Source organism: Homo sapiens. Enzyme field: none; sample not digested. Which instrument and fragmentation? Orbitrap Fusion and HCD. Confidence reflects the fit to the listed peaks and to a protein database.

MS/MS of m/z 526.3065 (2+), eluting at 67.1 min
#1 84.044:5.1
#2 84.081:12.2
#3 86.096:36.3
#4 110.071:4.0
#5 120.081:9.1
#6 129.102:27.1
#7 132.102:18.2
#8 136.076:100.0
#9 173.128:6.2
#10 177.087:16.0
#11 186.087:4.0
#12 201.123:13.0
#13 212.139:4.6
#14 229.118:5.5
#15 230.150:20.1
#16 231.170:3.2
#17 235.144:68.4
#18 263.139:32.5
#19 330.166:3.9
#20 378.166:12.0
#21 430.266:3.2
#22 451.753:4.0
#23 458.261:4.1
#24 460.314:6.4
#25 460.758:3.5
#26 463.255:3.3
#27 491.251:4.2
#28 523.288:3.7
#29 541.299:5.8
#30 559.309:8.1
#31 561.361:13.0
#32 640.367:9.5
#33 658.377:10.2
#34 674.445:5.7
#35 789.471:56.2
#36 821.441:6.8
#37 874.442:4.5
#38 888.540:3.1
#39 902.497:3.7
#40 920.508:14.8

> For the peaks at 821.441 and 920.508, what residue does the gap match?
Difference 99.067, in line with valine (V) (residue mass 99.068).

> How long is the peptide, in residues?
The peptide is 9 residues long.

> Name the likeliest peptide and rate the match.
  YVDITKTVI (very strong)

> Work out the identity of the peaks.
K-NH3 immonium 84.081
L/I immonium 86.096
y1 132.102
Y immonium 136.076
int. TV-CO 173.128
int. TV 201.123
int. TK-H2O 212.139
int. DI 229.118
int. TK 230.150
y2 231.170
a2 235.144
b2 263.139
int. DIT 330.166
b3 378.166
int. TKTV 430.266
b8-H2O++ 451.753
int. DITK 458.261
y4 460.314
b8++ 460.758
a4 463.255
b4 491.251
y5 561.361
y6 674.445
y7 789.471
b7 821.441
y8 888.540
b8-H2O 902.497
b8 920.508

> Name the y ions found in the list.
y1, y2, y4, y5, y6, y7 and y8.

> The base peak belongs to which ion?
Assignment for m/z 136.076: Y immonium, i.e. the immonium ion of tyrosine.

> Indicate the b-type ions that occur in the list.
b2, b3, b4, b7 and b8.

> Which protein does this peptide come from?
DNA-directed RNA polymerase II subunit RPB2 (POLR2B, P30876), residues 125 to 133.